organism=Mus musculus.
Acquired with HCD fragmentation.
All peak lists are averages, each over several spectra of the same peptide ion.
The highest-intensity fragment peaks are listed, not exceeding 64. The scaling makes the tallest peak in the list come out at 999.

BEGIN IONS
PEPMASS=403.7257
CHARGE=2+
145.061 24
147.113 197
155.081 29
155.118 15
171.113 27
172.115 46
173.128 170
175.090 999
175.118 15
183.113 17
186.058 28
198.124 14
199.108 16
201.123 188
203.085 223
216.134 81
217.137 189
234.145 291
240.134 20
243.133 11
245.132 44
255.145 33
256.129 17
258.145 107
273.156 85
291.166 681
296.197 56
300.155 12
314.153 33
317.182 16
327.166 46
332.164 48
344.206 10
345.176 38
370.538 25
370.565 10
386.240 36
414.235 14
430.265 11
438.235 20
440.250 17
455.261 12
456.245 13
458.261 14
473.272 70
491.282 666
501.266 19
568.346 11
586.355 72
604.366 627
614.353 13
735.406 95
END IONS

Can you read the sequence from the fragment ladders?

At charge 2+, a precursor m/z of 403.7257 gives a neutral mass of 805.437 Da.

y series from the C-terminal end, starting value H2O + H+ (19.018):
y1 147.113: +128.095 = K
y2 234.145: +87.032 = S
y3 291.166: +57.021 = G
y5 491.282: +200.116 = maybe L/I + S, or T + V; order not shown
y6 604.366: +113.084 = L/I
y7 735.406: +131.040 = M
The last y ion falls 71.04 short of MH+, which corresponds to A

These singly charged ions give only part of the sequence: AML[200.116 Da]GSK. I and L are not distinguished.

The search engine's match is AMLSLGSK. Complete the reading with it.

Gap 200.116 -> SL (200.116)
The whole peptide comes to 805.437 Da, against 805.437 measured.

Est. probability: 0.99
Explained peaks:
  147.11 y1
  234.15 y2
  291.17 y3
  491.28 y5
  604.37 y6
  735.41 y7
  203.09 b2
  216.13 y2-H2O
  273.16 y3-H2O
  386.24 y4-H2O
  473.27 y5-H2O
  586.36 y6-H2O
  175.09 a2
  145.06 int(GS)
  171.11 int(LG)
  173.13 int(LS-CO)
  183.11 int(LS-H2O)
  201.12 int(LS)
  217.14 int(ML-CO)
  240.13 int(SLG-H2O)
  245.13 int(ML)
  258.15 int(SLG)
  314.15 int(MLS-H2O)
  332.16 int(MLS)
  345.18 int(SLGS)